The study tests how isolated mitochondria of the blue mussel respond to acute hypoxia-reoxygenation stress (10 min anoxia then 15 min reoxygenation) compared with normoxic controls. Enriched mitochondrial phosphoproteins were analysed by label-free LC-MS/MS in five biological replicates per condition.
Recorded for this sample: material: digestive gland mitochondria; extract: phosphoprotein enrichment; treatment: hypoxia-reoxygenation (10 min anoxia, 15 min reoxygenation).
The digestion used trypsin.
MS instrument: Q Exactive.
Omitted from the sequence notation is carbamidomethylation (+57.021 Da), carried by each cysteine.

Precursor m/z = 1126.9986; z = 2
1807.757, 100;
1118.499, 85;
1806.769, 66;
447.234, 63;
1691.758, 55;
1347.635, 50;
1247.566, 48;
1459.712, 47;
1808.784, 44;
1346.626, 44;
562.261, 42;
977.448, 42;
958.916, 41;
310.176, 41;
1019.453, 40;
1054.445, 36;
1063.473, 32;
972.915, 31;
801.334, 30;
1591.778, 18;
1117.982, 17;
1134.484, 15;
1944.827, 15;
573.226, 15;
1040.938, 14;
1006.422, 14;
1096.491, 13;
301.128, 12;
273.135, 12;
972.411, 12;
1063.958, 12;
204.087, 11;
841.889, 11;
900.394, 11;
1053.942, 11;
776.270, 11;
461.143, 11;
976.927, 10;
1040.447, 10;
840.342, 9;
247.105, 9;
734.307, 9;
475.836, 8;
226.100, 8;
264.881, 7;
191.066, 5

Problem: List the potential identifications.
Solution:
- AGGDCTTMLVLDREGDDHYK [very high]

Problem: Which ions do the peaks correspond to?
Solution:
HY-CO internal	273.135
HY internal	301.128
y2+	310.176
y3+	447.234
b5+	461.143
y4+	562.261
y6+	734.307
b8-H2O+	776.270
b18++	972.411
b10+	1006.422
y8+	1019.453
b19++	1053.942
y18-NH3++	1054.445
precursor-H2O++	1117.982
y9+	1134.484
y10+	1247.566
y11+	1346.626
y11+ isotope	1347.635
y12+	1459.712
b17+	1806.769
b17+ isotope	1807.757

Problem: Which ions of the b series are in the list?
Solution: b5, b10, b17, b18 and b19.